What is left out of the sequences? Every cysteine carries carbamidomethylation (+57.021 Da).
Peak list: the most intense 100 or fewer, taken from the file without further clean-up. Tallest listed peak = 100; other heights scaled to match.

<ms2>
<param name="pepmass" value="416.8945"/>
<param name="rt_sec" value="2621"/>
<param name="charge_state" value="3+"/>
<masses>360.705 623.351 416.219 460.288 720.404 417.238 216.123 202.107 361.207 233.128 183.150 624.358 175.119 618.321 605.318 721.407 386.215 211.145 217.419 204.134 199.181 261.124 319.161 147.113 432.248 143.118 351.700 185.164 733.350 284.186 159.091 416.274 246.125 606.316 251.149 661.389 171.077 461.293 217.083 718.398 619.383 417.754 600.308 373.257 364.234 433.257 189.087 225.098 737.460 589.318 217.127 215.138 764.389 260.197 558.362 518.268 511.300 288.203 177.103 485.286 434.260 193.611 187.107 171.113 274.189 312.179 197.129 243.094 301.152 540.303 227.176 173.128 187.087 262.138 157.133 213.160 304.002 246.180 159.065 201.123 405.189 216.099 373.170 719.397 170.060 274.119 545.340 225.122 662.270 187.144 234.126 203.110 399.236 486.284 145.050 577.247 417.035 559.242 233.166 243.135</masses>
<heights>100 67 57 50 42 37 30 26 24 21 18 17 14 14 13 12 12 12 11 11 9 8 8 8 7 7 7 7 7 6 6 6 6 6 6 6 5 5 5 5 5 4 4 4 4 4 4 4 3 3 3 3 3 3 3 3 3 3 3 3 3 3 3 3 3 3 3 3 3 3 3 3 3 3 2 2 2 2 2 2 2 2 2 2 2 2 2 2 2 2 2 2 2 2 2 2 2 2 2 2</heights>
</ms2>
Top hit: SHPTILDVPNR
Confidence: 90%
Could also be: none in contention
Mods: none
Theoretical neutral mass: 1247.6622 Da
Error: -0.5 ppm
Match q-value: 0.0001
Source protein: Putative helicase MOV-10 (MOV10, Q0V8H6)
Matched peaks: 175.119 y1, 386.215 y3, 600.308 y5, 225.098 b2, 764.389 b7, 518.268 b5-H2O, 485.286 y4, 193.611 y3²⁺, 405.189 b4-H2O
Probable second peptide in the scan: TDWLDGK, charge 2, m/z 417.70; its peaks: 147.113 y1, 204.134 y2, 217.083 b2, 319.161 y3, 432.248 y4, 618.321 y5, 733.350 y6

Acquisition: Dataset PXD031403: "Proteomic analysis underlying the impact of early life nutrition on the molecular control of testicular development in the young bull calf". Sample: Bos taurus. Sample details: material: testes parenchyma. Proteolysis was carried out with trypsin. Peptides were fragmented with HCD and the spectra were recorded on Q Exactive.